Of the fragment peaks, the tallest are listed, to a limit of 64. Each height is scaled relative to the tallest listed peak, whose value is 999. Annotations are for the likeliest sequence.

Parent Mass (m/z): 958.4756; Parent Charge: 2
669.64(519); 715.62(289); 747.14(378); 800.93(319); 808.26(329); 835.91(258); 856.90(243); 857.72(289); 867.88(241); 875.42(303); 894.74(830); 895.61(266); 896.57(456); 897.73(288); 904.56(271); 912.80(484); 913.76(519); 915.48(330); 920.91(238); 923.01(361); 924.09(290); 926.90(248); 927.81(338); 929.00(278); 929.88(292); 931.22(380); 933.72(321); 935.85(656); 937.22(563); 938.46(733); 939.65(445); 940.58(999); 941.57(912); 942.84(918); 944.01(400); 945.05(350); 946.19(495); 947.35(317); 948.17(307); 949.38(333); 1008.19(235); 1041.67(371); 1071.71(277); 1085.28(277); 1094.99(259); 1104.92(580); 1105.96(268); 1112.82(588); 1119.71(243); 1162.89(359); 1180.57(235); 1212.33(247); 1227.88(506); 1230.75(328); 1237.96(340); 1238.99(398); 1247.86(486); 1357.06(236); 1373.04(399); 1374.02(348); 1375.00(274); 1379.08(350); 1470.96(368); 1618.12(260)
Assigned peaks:
- y6, 669.64
- y8, 912.80
- y9, 1041.67
- y10, 1112.82
- y11, 1227.88
- y12, 1357.06
- y13, 1470.96
- y14, 1618.12
- b12, 1247.86
- y16^2+ or y8-H2O, 894.74
Possible sequences:
- GAGIFNEDAENEPVNIVK - 99%
Mods: none
Explained intensity: 19%
Bonds covered: 8 of 17
Source protein: Uncharacterized protein (SELMODRAFT_135228, D8R958)
Protein positions: 19-36
Species: Selaginella moellendorffii
Precursor neutral mass: 1914.937 Da

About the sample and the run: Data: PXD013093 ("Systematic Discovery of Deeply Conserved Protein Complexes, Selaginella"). The sample was sourced from Selaginella moellendorffii. Native extract in Tris/NaCl/NP40 buffer; SEC or triple-column ion exchange (PolyWax, PolyWax, PolyCAT) HPLC fractionation; SP3 or ultrafiltration buffer exchange, reduction/alkylation, trypsin digest, C18 desalting; 75 min data-dependent LC-MS/MS on Orbitrap Fusion/Lumos. Protease: trypsin. The mass spectrometer used for acquisition was Orbitrap Fusion Lumos. Fragments were measured at unit resolution, so match them within 0.5 m/z.